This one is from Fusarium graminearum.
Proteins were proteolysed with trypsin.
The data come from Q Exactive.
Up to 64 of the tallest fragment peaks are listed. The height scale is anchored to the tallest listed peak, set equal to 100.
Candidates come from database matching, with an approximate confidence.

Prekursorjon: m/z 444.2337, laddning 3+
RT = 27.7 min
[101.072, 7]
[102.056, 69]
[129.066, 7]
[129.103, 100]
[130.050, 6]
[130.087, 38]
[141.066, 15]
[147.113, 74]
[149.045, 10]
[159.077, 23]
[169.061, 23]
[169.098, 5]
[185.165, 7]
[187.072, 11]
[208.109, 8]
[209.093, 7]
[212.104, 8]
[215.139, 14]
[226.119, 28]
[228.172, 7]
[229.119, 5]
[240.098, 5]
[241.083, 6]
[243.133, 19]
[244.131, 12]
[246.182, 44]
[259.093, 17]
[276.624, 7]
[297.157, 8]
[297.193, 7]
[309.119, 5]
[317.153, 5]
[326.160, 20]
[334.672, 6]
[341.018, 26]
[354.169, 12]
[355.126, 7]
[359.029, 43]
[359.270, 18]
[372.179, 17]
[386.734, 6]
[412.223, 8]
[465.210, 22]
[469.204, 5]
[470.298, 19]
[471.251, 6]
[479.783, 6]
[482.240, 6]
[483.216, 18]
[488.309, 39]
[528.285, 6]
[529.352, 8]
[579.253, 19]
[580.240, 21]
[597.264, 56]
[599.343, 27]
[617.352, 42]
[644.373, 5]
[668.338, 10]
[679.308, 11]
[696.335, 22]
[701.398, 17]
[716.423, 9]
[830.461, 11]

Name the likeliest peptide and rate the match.
EGADKNVEELVK (prob. 0.99)

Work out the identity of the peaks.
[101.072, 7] [internal GA-CO]
[102.056, 69] [a1]
[129.066, 7] [internal GA]
[129.103, 100] [y1-H2O]
[130.050, 6] [unassigned]
[130.087, 38] [y1-NH3]
[141.066, 15] [unassigned]
[147.113, 74] [y1]
[149.045, 10] [unassigned]
[159.077, 23] [a2]
[169.061, 23] [b2-H2O]
[169.098, 5] [unassigned]
[185.165, 7] [unassigned]
[187.072, 11] [b2]
[208.109, 8] [unassigned]
[209.093, 7] [unassigned]
[212.104, 8] [unassigned]
[215.139, 14] [internal EL-CO]
[226.119, 28] [unassigned]
[228.172, 7] [y2-H2O]
[229.119, 5] [internal VE]
[240.098, 5] [b3-H2O]
[241.083, 6] [internal EE-H2O]
[243.133, 19] [internal EL]
[244.131, 12] [internal DK]
[246.182, 44] [y2]
[259.093, 17] [internal EE]
[276.624, 7] [unassigned]
[297.157, 8] [unassigned]
[297.193, 7] [unassigned]
[309.119, 5] [unassigned]
[317.153, 5] [unassigned]
[326.160, 20] [unassigned]
[334.672, 6] [unassigned]
[341.018, 26] [unassigned]
[354.169, 12] [internal EEL-H2O]
[355.126, 7] [b4-H2O]
[359.029, 43] [unassigned]
[359.270, 18] [y3]
[372.179, 17] [internal EEL]
[386.734, 6] [unassigned]
[412.223, 8] [unassigned]
[465.210, 22] [unassigned]
[469.204, 5] [unassigned]
[470.298, 19] [y4-H2O]
[471.251, 6] [unassigned]
[479.783, 6] [y8^2+]
[482.240, 6] [unassigned]
[483.216, 18] [unassigned]
[488.309, 39] [y4]
[528.285, 6] [unassigned]
[529.352, 8] [unassigned]
[579.253, 19] [unassigned]
[580.240, 21] [unassigned]
[597.264, 56] [b6-H2O]
[599.343, 27] [y5-H2O]
[617.352, 42] [y5]
[644.373, 5] [unassigned]
[668.338, 10] [unassigned]
[679.308, 11] [unassigned]
[696.335, 22] [b7-H2O]
[701.398, 17] [unassigned]
[716.423, 9] [y6]
[830.461, 11] [y7]